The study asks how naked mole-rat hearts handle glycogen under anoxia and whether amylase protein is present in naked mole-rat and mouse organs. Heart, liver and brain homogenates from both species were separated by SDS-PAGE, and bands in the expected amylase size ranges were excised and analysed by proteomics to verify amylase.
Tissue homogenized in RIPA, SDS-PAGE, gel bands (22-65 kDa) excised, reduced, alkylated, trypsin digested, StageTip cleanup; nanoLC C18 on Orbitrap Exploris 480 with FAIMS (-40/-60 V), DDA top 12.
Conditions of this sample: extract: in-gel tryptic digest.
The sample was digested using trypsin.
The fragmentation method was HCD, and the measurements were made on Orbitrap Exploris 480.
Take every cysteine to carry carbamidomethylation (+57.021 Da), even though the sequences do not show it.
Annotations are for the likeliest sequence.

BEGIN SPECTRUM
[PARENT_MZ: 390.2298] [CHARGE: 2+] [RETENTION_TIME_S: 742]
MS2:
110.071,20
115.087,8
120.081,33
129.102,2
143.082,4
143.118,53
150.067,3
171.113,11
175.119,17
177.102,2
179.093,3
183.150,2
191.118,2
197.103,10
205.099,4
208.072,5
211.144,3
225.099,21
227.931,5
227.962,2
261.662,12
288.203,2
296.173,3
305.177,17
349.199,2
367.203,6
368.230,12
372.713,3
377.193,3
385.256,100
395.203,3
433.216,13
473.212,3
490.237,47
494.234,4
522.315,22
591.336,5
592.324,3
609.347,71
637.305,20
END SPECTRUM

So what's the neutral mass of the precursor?
Mass (neutral) 778.445 Da, computed as (m/z − 1.00728) × 2.

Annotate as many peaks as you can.
175.119 → y1
288.203 → y2
385.256 → y3
522.315 → y4
261.662 → y4++
609.347 → y5
305.177 → y5++
171.113 → b2
395.203 → b4
368.230 → y3-NH3
591.336 → y5-H2O
592.324 → y5-NH3
296.173 → y5-H2O++
377.193 → b4-H2O
143.118 → a2
183.150 → PI-CO internal
197.103 → SH-CO internal
211.144 → PI internal
225.099 → SH internal
110.071 → Imm-H

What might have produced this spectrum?
GISHPIR, very high, 99%

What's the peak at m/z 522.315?
Identity of m/z 522.315: y4 - the last 4 residues (HPIR), charge 1+.

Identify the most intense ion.
You are looking at y3 at m/z 385.256, which corresponds to the last 3 residues (PIR), charge 1+.

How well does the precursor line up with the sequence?
Calculated m/z: 390.2298; error: +0.1 ppm.

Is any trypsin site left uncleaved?
Count: 0.